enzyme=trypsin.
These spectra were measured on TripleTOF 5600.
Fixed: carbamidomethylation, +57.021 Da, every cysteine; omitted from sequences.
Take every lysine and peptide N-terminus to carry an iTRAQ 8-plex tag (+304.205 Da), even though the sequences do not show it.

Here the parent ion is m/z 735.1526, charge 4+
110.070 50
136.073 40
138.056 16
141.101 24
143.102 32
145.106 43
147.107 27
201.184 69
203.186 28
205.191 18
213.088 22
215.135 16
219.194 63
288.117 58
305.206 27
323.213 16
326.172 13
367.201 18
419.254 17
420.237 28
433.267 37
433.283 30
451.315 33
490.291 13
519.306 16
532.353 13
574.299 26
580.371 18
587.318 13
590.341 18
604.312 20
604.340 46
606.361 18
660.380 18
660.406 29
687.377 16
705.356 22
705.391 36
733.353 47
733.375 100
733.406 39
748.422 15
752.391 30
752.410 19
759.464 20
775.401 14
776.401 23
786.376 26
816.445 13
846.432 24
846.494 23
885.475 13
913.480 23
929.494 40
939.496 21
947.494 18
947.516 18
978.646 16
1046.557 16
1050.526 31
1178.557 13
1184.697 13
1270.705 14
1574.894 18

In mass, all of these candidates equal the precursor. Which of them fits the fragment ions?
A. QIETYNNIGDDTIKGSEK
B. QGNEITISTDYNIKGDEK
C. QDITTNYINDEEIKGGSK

B

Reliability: 99%
Assignments: 136.07 [Imm-Y] | 433.27 [b1] | 451.32 [y1] | 490.29 [b2] | 580.37 [y2] | 587.32 [b3-17] | 604.34 [b3] | 733.38 [b4] | 752.41 [y4] | 929.49 [b6-18] | 939.50 [y11^2] | 947.52 [b6] | 1046.56 [y13^2] | 1184.70 [y5] | 1574.89 [y8]